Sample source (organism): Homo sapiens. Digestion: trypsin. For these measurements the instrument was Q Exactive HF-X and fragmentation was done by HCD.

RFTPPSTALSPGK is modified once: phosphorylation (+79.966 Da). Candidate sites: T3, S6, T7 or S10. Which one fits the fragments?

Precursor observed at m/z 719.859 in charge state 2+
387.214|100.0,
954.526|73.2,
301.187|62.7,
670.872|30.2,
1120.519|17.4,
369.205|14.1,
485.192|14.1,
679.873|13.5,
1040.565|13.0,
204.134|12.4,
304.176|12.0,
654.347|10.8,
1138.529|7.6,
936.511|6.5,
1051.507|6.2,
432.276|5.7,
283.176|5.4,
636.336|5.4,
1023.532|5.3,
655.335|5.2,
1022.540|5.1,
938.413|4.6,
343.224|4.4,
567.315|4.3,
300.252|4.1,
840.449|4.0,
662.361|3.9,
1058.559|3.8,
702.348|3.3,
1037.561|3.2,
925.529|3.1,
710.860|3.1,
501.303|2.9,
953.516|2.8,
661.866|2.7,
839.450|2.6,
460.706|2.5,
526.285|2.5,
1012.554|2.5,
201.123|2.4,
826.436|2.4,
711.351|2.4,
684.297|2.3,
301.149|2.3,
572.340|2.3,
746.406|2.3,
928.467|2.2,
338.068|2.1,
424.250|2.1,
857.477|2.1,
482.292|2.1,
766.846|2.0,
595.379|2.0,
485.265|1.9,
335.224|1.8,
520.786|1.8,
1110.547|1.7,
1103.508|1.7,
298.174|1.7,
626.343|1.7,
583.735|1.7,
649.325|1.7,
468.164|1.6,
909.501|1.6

The site is T3: RFT[+79.9663]PPSTALSPGK. Placement on T3 fits b3 at 485.192, y9 at 857.477 and y10 at 954.526; placement on S6 does not. T3, not T7, is consistent with b3 at 485.192, y9 at 857.477 and y10 at 954.526. With the modification on T3 there is a fit to b3 at 485.192, y10 at 954.526 and b9 at 1051.507; with it on S10 there is not.

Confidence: very strong, 99%
Fragment ions:
ion	m/z
y2	204.13
y3	301.19
y5	501.30
y6	572.34
y9	857.48
y10	954.53
b2	304.18
b3	485.19
b8	938.41
b9	1051.51
b10	1138.53
y3-H2O	283.18
y10-H2O	936.51
y11-H3PO4	1037.56
b3-H3PO4	387.21
b3-NH3	468.16
b8-H2O 2+	460.71
b9-H3PO4	953.52
b10-H2O	1120.52
precursor-H3PO4 2+	670.87
precursor-H2O 2+	710.86
precursor-NH3 2+	711.35
internal LS	201.12
internal LSP	298.17
internal PPSTAL	567.32